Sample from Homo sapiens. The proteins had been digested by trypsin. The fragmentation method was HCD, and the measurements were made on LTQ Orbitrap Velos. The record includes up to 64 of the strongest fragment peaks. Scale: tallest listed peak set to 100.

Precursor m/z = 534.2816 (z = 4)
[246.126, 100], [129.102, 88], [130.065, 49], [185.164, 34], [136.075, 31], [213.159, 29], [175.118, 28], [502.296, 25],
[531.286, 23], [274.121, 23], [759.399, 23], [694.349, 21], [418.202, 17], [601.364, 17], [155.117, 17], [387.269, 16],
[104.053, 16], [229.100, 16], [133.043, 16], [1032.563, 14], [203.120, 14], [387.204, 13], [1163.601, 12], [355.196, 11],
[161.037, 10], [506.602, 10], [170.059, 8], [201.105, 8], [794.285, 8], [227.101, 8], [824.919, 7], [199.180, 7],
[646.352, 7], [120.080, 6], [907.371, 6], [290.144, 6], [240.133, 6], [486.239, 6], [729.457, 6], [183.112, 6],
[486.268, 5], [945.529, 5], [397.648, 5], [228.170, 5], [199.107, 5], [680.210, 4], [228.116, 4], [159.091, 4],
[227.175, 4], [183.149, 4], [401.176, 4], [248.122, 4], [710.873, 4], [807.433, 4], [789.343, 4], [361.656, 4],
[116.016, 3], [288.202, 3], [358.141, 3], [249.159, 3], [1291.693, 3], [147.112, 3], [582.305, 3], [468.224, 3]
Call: C(+57.02)IIVMPEKMSSEKVDVLR
Match probability: 0.99
Elemental formula: C91H160N24O28S3
Calculated monoisotopic mass: 2133.0996 Da
Bonds covered: 15 of 17
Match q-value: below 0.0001
From protein: Cystathionine beta-synthase (CBS, P35520)
Protein positions: 165-182
Protein's organism: Homo sapiens
Labelled peaks: 104.053 M immonium, 133.043 a1, 175.118 y1, 185.164 internal IV-CO, 199.107 internal PE-CO, 199.180 internal II-CO, 201.105 internal MP-CO, 213.159 internal IV, 227.101 internal PE, 227.175 internal II, 228.170 internal KV, 229.100 internal MP, 246.126 a2, 274.121 b2, 288.202 y2, 355.196 internal PEK, 358.141 internal MPE, 387.204 b3, 387.269 y3, 486.239 internal MPEK, 486.268 b4, 502.296 y4, 506.602 y13^3, 582.305 y10^2, 601.364 y5, 646.352 y11^2, 710.873 y12^2, 729.457 y6, 759.399 y13^2, 824.919 y14^2, 945.529 y8, 1032.563 y9, 1163.601 y10, 1291.693 y11